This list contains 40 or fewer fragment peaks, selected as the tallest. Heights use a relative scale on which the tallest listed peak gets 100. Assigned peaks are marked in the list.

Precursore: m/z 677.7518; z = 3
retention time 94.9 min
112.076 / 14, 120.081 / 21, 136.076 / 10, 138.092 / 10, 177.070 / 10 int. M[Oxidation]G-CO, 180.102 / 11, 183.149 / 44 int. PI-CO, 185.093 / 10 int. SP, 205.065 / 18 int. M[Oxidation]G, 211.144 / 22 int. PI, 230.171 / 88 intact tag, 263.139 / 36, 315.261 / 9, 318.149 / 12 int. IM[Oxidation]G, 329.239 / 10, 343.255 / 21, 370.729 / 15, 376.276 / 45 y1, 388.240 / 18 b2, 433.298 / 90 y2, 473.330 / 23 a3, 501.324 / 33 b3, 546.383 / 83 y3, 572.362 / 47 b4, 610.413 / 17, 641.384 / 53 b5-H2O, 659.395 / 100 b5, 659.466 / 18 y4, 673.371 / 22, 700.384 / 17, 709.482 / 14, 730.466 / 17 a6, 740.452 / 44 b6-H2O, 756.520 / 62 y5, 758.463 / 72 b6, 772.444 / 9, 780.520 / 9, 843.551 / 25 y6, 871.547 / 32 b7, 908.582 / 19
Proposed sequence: [TMT6plex]-SALASVIM[Oxidation]GLSPILGK[TMT6plex] (very high, 99%)
PTMs: a TMT 6/10/11-plex tag on the N-terminus, oxidation on M8 and a TMT 6/10/11-plex tag on K16
Theoretical neutral mass: 2030.2215 Da
Error: +5.9 ppm
Backbone bonds with an ion: 12 of 15
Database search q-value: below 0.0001
Species: Mus musculus
Observed mass: 2030.234 Da
Order taken from the database: S1-A2, M8-L10

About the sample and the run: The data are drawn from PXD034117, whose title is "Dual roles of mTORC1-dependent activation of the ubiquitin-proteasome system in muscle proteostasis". Sample source (organism): Mus musculus. Sample details: material: skeletal muscle. Protein cleavage by trypsin. Acquired on Q Exactive HF.